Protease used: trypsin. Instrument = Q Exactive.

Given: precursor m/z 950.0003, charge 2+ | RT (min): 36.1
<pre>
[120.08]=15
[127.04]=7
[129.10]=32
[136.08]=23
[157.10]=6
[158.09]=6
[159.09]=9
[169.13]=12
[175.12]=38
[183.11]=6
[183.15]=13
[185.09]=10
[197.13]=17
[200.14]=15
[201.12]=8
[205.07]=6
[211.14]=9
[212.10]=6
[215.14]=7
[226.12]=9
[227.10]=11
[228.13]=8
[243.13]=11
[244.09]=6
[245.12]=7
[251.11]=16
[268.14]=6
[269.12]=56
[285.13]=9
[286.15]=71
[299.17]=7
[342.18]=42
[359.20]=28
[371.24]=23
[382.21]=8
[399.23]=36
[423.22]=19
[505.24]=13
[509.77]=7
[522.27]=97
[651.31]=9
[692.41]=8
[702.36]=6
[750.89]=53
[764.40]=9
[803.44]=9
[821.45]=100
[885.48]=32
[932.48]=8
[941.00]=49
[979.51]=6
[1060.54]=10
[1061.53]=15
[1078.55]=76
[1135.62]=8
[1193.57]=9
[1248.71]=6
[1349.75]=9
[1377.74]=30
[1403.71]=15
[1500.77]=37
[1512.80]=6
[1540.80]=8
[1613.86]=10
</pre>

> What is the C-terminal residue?
Arginine, i.e. R.

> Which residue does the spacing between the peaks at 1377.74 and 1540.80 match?
The residue mass of tyrosine (Y) is 163.06, which matches the gap of 163.06.

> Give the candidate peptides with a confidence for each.
ERLPPLDQSVIEYPSR
Estimated confidence: very high, 99%

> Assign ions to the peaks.
821.45 (b7+), 522.27 (y4+), 1078.55 (y9+), 286.15 (b2+), 269.12 (b2-NH3+), 750.89 (y13++), 941.00 (precursor-H2O++), 342.18 (y3-NH3+), 175.12 (y1+), 1500.77 (y13+), 399.23 (b3+), 885.48 (y15++), 1377.74 (b12+), 359.20 (y3+), 136.08 (Y immonium), 371.24 (a3+), 423.22 (internal PPLD), 1403.71 (y12+), 1061.53 (y9-NH3+), 183.15 (internal LP-CO), 505.24 (y4-NH3+), 243.13 (internal IE), 1613.86 (y14+), 185.09 (internal PS), 1060.54 (y9-H2O+), 764.40 (y6+), 1349.75 (a12+), 803.44 (b7-H2O+), 211.14 (internal LP), 651.31 (y5+), 1193.57 (y10+), 1135.62 (b10+), 382.21 (b3-NH3+), 1540.80 (b13+), 932.48 (b8-NH3+), 509.77 (b9-H2O++), 215.14 (internal IE-CO), 245.12 (y2-NH3+), 244.09 (internal DQ), 1512.80 (a13+), 702.36 (y12++), 268.14 (b2-H2O+), 158.09 (y1-NH3+), 157.10 (internal PS-CO)

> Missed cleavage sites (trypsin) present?
Yes, 1: after R2.